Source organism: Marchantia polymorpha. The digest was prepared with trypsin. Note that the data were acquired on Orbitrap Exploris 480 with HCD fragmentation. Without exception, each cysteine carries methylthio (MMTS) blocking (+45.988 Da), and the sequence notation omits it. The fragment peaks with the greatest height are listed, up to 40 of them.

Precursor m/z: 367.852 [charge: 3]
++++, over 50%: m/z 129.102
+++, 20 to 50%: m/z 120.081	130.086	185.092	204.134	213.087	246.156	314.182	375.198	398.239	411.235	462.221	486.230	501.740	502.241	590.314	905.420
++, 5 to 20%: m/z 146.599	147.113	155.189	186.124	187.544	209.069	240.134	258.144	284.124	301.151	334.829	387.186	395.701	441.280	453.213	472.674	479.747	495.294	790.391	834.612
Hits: {"VPDAEKEEGK": 0.99}
Mods: none
Backbone bonds with an ion: 7 of 9
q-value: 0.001
Protein match: Protein TIC 100 (AXG93_4273s1270, A0A176VGH9)
Position in protein: 40-49
Interpreted peaks: y1-18 = 129.102, y1-17 = 130.086, y1 = 147.113, y2-18 = 186.124, y2 = 204.134, internal-PDA = 284.124, y9(3+) = 334.829, y7-17(2+) = 387.186, y7(2+) = 395.701, y8(2+) = 453.213, y4 = 462.221, y9(2+) = 501.740, y9(2+) M+1 = 502.241, y5 = 590.314, y7 = 790.391, y8 = 905.420